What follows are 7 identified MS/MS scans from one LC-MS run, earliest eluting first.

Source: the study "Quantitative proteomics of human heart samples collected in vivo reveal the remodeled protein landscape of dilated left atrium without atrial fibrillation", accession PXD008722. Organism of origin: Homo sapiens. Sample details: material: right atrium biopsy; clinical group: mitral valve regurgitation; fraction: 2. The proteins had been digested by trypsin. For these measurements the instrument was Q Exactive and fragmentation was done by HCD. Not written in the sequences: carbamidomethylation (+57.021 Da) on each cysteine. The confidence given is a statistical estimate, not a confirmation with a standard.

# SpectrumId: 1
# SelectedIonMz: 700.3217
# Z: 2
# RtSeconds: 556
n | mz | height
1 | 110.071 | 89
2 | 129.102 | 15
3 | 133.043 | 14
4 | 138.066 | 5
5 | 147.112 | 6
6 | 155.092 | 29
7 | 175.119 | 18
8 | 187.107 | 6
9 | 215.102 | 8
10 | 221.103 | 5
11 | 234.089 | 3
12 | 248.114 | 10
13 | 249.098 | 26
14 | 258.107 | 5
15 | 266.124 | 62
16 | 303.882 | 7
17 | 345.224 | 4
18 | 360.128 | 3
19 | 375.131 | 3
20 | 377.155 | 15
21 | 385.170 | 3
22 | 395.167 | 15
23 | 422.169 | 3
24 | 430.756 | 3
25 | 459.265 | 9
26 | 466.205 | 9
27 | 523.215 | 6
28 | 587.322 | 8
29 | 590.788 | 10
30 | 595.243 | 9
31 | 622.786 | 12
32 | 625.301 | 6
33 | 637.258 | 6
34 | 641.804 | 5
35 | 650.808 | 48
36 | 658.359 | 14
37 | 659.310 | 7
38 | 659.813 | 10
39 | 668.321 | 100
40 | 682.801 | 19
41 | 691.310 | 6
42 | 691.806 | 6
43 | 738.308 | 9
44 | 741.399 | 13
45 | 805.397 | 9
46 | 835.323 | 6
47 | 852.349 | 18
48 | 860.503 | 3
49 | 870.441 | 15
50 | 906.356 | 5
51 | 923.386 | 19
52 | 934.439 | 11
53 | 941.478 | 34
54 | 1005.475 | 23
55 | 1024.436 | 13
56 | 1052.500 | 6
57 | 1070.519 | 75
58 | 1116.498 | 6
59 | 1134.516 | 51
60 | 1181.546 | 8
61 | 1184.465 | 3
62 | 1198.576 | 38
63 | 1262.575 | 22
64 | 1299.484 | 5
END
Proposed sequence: HQEAEM(ox)AQNAVR - 99%
Fragment annotation: 110.07 is imm H | 175.12 is y1 | 248.11 is b2-H2O | 249.10 is b2-NH3 | 258.11 is int. QE | 266.12 is b2 | 345.22 is y3 | 377.16 is b3-H2O | 395.17 is b3 | 459.27 is y4 | 466.21 is b4 | 587.32 is y5 | 595.24 is b5 | 622.79 is y11-H2O++ | 658.36 is y6 | 668.32 is precursor-CH4SO++ | 691.31 is precursor-H2O++ | 691.81 is precursor-NH3++ | 741.40 is y7-CH4SO | 805.40 is y7 | 870.44 is y8-CH4SO | 934.44 is y8 | 941.48 is y9-CH4SO | 1005.48 is y9 | 1070.52 is y10-CH4SO | 1116.50 is y10-H2O | 1134.52 is y10 | 1198.58 is y11-CH4SO | 1262.58 is y11

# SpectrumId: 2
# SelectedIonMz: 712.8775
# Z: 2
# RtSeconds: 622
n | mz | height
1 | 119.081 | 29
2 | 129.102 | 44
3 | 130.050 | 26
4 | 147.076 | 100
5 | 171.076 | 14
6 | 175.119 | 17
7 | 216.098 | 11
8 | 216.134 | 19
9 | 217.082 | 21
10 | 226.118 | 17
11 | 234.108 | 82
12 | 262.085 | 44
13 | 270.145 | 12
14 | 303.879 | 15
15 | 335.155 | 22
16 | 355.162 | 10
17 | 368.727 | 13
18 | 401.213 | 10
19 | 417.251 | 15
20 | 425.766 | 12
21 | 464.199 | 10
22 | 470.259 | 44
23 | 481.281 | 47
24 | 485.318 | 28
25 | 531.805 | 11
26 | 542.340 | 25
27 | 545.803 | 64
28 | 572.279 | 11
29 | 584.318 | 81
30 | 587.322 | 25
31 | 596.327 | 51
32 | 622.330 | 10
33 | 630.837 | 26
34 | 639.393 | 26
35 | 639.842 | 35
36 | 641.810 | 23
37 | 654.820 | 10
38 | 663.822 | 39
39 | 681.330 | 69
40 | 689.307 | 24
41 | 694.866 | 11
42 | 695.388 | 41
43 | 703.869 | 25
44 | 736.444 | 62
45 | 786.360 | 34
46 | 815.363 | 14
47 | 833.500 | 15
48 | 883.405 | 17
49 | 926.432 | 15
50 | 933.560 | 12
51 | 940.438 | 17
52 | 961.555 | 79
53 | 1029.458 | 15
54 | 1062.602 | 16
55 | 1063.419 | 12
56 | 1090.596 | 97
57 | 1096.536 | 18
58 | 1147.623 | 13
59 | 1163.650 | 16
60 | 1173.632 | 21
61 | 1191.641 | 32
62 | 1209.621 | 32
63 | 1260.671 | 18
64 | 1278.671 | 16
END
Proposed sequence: SKLRGPPPQETSQ - 99%
Fragment annotation: 130.05 is y1-NH3 | 147.08 is y1 | 216.10 is y2-H2O | 216.13 is b2 | 217.08 is y2-NH3 | 226.12 is int. PQ | 234.11 is y2 | 335.16 is y3 | 355.16 is int. PQE | 368.73 is b7++ | 417.25 is b8++ | 464.20 is y4 | 481.28 is b9++ | 485.32 is b4 | 542.34 is b5 | 545.80 is b10++ | 587.32 is b11-H2O++ | 596.33 is b11++ | 630.84 is b12-H2O++ | 639.39 is b6 | 639.84 is b12++ | 689.31 is y6 | 703.87 is precursor-H2O++ | 736.44 is b7 | 786.36 is y7 | 833.50 is b8 | 933.56 is a9 | 940.44 is y9 | 961.56 is b9 | 1062.60 is a10 | 1090.60 is b10 | 1096.54 is y10 | 1163.65 is a11 | 1173.63 is b11-H2O | 1191.64 is b11 | 1209.62 is y11 | 1260.67 is b12-H2O | 1278.67 is b12

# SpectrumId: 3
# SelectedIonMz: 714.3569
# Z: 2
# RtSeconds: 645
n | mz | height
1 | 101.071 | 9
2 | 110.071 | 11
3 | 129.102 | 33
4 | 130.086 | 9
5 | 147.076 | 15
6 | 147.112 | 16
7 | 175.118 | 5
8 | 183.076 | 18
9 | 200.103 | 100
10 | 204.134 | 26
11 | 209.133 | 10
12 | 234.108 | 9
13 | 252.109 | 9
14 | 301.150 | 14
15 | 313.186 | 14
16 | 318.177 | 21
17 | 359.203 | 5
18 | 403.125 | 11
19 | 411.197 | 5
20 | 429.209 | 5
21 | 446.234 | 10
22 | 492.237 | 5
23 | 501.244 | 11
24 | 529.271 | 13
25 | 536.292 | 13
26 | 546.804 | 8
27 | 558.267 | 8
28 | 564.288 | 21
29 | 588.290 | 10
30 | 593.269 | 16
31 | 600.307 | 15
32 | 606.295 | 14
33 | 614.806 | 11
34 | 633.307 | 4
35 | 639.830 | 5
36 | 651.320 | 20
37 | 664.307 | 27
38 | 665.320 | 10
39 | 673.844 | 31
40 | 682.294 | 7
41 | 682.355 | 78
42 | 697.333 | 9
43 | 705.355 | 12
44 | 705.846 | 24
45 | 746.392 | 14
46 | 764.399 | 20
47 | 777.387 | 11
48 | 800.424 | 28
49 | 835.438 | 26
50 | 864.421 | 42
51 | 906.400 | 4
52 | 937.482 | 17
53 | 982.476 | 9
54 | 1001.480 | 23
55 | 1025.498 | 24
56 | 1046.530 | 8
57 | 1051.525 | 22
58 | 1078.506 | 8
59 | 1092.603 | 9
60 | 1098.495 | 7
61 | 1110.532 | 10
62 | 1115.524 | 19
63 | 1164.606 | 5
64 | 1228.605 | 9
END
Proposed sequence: AQINHSIAM(ox)QNGK - 99%
Fragment annotation: 101.07 is imm Q | 110.07 is imm H | 129.10 is y1-H2O | 130.09 is y1-NH3 | 147.11 is y1 | 183.08 is b2-NH3 | 200.10 is b2 | 204.13 is y2 | 252.11 is int. NH | 301.15 is y3-NH3 | 313.19 is b3 | 318.18 is y3 | 429.21 is y4-NH3 | 446.23 is y4 | 492.24 is y9-H2O++ | 501.24 is y9++ | 529.27 is y5-CH4SO | 536.29 is a5 | 558.27 is y10++ | 564.29 is b5 | 593.27 is y5 | 600.31 is y6-CH4SO | 606.30 is y11-NH3++ | 614.81 is y11++ | 633.31 is b6-H2O | 651.32 is b6 | 664.31 is y6 | 682.36 is precursor-CH4SO++ | 705.36 is precursor-H2O++ | 705.85 is precursor-NH3++ | 746.39 is b7-H2O | 764.40 is b7 | 777.39 is y7 | 800.42 is y8-CH4SO | 835.44 is b8 | 864.42 is y8 | 937.48 is y9-CH4SO | 982.48 is b9 | 1001.48 is y9 | 1046.53 is b10-CH4SO | 1051.53 is y10-CH4SO | 1098.50 is y10-NH3 | 1110.53 is b10 | 1115.52 is y10 | 1164.61 is y11-CH4SO | 1228.61 is y11

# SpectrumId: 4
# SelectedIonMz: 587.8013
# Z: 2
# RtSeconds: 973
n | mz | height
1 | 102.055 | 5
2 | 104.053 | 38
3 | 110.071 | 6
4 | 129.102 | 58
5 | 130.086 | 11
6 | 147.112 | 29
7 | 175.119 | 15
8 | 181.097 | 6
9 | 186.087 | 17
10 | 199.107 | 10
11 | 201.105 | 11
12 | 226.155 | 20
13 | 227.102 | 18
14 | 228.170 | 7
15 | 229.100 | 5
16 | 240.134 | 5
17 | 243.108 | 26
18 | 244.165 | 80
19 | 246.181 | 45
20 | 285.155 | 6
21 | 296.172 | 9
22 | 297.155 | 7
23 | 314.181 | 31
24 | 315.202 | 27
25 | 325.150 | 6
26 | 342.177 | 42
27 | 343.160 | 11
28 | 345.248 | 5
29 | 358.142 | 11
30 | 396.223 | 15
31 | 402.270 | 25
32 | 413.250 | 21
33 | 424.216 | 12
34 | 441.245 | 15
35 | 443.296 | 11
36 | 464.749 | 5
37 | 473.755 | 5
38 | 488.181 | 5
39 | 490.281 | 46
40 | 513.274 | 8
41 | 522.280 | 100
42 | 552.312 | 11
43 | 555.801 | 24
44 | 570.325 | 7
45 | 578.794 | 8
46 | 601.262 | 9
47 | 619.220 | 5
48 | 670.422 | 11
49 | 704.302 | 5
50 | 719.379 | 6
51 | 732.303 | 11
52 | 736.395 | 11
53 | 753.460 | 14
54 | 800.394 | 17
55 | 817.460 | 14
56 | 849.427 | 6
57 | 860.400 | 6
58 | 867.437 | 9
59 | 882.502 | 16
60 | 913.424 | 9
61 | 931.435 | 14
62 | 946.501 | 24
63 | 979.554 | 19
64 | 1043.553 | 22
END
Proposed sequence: MPEM(ox)NIKAPK - 99%
Fragment annotation: 102.06 is imm E | 104.05 is imm M | 129.10 is y1-H2O | 130.09 is y1-NH3 | 147.11 is y1 | 199.11 is int. PE-CO | 201.11 is a2 | 226.16 is y2-H2O | 227.10 is int. PE | 229.10 is b2 | 244.17 is y2 | 315.20 is y3 | 358.14 is b3 | 443.30 is y4 | 464.75 is y8-H2O++ | 473.76 is y8++ | 488.18 is int. PEM(ox)N | 490.28 is y9-CH4SO++ | 513.27 is y9-H2O++ | 522.28 is y9++ | 555.80 is precursor-CH4SO++ | 578.79 is precursor-H2O++ | 601.26 is int. PEM(ox)NI | 619.22 is b5 | 670.42 is y6 | 732.30 is b6 | 753.46 is y7-CH4SO | 817.46 is y7 | 860.40 is b7 | 867.44 is b8-CH4SO | 882.50 is y8-CH4SO | 913.42 is b8-H2O | 931.44 is b8 | 946.50 is y8 | 979.55 is y9-CH4SO | 1043.55 is y9

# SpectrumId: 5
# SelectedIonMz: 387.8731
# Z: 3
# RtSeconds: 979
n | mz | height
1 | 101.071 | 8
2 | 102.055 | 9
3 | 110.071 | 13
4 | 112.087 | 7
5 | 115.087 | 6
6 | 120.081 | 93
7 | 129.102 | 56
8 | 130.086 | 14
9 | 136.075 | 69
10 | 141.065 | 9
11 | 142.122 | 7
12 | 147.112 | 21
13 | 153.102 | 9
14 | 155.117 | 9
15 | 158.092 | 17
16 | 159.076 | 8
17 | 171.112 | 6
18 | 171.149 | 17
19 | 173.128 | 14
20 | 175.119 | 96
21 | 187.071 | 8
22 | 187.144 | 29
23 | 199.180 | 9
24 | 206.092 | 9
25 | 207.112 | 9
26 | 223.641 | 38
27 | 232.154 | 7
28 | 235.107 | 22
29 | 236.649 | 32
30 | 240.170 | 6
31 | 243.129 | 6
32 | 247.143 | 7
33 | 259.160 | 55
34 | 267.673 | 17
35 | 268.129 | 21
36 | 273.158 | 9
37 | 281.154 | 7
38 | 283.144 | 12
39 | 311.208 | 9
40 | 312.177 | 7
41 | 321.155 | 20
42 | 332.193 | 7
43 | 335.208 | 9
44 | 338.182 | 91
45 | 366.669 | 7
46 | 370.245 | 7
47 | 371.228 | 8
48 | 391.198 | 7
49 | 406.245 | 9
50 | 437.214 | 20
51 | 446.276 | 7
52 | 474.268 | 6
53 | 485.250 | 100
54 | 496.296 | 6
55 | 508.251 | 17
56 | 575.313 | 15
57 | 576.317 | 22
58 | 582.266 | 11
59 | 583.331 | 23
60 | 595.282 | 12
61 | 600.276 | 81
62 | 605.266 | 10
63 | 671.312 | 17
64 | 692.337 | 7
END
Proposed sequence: KKAYADFYR - 99%
Fragment annotation: 112.09 is imm R-NH3 | 120.08 is imm F | 129.10 is b2++ | 136.08 is imm Y | 158.09 is y1-NH3 | 159.08 is int. AD-CO | 175.12 is y1 | 187.07 is int. AD | 207.11 is int. AY-CO | 235.11 is int. AY | 240.17 is b2-NH3 | 243.13 is y3++ | 273.16 is b5-NH3++ | 311.21 is b3-NH3 | 321.16 is y2-NH3 | 338.18 is y2 | 474.27 is b4-NH3 | 485.25 is y3 | 508.25 is y8-H2O++ | 582.27 is y4-H2O | 600.28 is y4 | 671.31 is y5

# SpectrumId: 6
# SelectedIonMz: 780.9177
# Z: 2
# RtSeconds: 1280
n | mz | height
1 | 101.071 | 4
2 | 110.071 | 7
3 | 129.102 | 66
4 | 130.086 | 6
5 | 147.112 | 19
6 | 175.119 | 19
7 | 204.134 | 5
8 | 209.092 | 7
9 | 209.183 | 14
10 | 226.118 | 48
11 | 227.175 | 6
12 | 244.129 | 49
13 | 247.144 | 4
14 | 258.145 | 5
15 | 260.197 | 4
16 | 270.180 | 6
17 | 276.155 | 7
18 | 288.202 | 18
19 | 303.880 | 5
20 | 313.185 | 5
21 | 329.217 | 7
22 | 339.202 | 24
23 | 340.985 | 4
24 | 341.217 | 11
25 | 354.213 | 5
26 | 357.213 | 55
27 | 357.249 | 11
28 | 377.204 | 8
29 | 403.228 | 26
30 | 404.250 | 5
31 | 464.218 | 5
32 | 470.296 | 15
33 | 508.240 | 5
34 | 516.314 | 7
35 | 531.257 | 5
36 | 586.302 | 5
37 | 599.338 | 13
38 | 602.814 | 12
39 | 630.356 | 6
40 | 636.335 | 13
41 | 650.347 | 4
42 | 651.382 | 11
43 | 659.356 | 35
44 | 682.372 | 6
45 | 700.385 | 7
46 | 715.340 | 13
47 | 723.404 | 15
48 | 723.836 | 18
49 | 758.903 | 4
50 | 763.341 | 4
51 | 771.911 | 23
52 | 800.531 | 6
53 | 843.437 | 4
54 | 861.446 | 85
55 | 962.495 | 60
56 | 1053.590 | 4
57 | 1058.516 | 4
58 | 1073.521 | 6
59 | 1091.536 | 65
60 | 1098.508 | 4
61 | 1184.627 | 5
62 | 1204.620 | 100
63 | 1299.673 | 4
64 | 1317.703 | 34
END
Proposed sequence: DKILETPQKMTEK - 99%
Fragment annotation: 101.07 is imm Q | 129.10 is y1-H2O | 130.09 is y1-NH3 | 147.11 is y1 | 226.12 is b2-H2O | 227.18 is int. IL | 244.13 is b2 | 258.15 is y2-H2O | 276.16 is y2 | 329.22 is a3 | 339.20 is b3-H2O | 354.21 is int. PQK | 357.21 is b3 | 377.20 is y3 | 470.30 is b4 | 508.24 is y4 | 586.30 is int. PQKMT | 599.34 is b5 | 602.81 is y10++ | 636.34 is y5 | 650.35 is y11-H2O++ | 659.36 is y11++ | 682.37 is b6-H2O | 700.39 is b6 | 715.34 is int. PQKMTE | 723.40 is y12++ | 771.91 is precursor-H2O++ | 843.44 is y7-H2O | 861.45 is y7 | 962.50 is y8 | 1053.59 is b9 | 1073.52 is y9-H2O | 1091.54 is y9 | 1184.63 is b10 | 1204.62 is y10 | 1317.70 is y11

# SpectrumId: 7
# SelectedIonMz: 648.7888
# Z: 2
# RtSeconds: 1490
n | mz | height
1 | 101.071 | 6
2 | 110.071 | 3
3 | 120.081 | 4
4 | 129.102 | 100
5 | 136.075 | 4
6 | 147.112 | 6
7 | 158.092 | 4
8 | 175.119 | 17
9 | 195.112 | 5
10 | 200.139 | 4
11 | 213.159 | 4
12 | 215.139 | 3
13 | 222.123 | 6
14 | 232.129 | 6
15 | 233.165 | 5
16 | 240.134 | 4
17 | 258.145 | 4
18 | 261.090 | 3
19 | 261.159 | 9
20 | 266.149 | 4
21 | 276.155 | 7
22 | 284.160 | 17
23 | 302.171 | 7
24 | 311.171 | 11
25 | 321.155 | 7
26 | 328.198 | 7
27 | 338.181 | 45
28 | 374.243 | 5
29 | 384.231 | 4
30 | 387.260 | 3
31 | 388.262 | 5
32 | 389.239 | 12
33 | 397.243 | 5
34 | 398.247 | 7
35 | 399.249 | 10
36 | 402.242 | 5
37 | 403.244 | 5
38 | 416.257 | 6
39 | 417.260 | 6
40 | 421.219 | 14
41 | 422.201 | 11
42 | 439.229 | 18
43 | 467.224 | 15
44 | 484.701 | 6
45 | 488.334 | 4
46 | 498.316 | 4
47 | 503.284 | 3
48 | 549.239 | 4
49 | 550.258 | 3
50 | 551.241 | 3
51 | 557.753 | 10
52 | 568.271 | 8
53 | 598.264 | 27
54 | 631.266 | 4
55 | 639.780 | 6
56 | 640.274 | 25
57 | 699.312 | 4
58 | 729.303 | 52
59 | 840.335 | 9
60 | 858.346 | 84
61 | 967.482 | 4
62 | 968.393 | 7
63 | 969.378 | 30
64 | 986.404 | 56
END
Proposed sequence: (pyro)-QAKQEMMEYR - 99%
Fragment annotation: 101.07 is imm Q | 136.08 is imm Y | 158.09 is y1-NH3 | 175.12 is y1 | 200.14 is int. AK | 261.09 is int. EM | 311.17 is b3 | 321.16 is y2-NH3 | 328.20 is int. AKQ | 338.18 is y2 | 421.22 is b4-H2O | 422.20 is b4-NH3 | 439.23 is b4 | 467.22 is y3 | 484.70 is y7-H2O++ | 549.24 is y8-NH3++ | 550.26 is b5-H2O | 551.24 is b5-NH3 | 557.75 is y8++ | 568.27 is b5 | 598.26 is y4 | 639.78 is precursor-H2O++ | 640.27 is precursor-NH3++ | 699.31 is b6 | 729.30 is y5 | 840.34 is y6-H2O | 858.35 is y6 | 968.39 is y7-H2O | 969.38 is y7-NH3 | 986.40 is y7